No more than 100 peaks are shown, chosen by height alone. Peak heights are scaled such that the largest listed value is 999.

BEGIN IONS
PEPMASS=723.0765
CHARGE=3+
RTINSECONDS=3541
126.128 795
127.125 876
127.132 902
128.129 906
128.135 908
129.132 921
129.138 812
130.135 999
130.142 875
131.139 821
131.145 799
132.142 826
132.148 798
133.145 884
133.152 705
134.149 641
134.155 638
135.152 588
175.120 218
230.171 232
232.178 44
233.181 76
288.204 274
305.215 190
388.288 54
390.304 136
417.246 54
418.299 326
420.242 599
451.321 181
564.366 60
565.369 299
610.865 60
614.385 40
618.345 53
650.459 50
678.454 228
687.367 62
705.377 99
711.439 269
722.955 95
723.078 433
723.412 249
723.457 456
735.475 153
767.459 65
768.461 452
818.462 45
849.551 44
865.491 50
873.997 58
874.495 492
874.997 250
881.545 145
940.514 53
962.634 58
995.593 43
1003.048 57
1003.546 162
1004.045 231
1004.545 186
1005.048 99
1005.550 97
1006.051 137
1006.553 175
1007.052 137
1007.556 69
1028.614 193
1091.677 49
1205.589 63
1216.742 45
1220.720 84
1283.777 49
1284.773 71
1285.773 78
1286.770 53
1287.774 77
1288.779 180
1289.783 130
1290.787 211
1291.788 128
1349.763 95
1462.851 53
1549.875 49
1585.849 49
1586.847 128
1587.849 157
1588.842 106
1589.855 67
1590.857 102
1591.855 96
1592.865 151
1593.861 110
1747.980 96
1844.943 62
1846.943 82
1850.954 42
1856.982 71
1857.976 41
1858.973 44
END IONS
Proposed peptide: (tmtpro)-DPTSLEEEIK(tmtpro)EIR, 99%
Molecular formula: C82[13C]14H161N19[15N]4O32
Calculated monoisotopic mass: 2166.2029 Da
Precursor error: +2.2 ppm
Bond coverage: 11 of 12
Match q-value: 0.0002
Source protein: Glycerol-3-phosphate acyltransferase 4 (Gpat4, Q8K2C8)
Position in protein: 84-96
Species: Mus musculus
Stretches of unproven order: P2-T3
Fragment annotation:
126.128,tag reporter
127.125,tag reporter
127.132,tag reporter
128.129,tag reporter
128.135,tag reporter
129.132,tag reporter
129.138,tag reporter
130.135,tag reporter
130.142,tag reporter
131.139,tag reporter
131.145,tag reporter
132.142,tag reporter
132.148,tag reporter
133.145,tag reporter
133.152,tag reporter
134.149,tag reporter
134.155,tag reporter
135.152,tag reporter
175.120,y1
288.204,y2
305.215,whole tag
417.246,y3
420.242,b1
610.865,y7^2+
618.345,b3
687.367,b4-H2O
705.377,b4
723.078,precursor^3+
723.412,precursor^3+ isotope
818.462,b5
849.551,y4
865.491,y12-H2O^2+
874.495,y12^2+
874.997,y12^2+ isotope
940.514,b11^2+
962.634,y5
1091.677,y6
1205.589,b8
1220.720,y7
1349.763,y8
1462.851,y9
1549.875,y10
1747.980,y12

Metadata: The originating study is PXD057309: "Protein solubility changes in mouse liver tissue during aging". Sample origin: Mus musculus. The digestion used trypsin. The peptide ions were fragmented by HCD; the mass spectrometer was Orbitrap Exploris 480.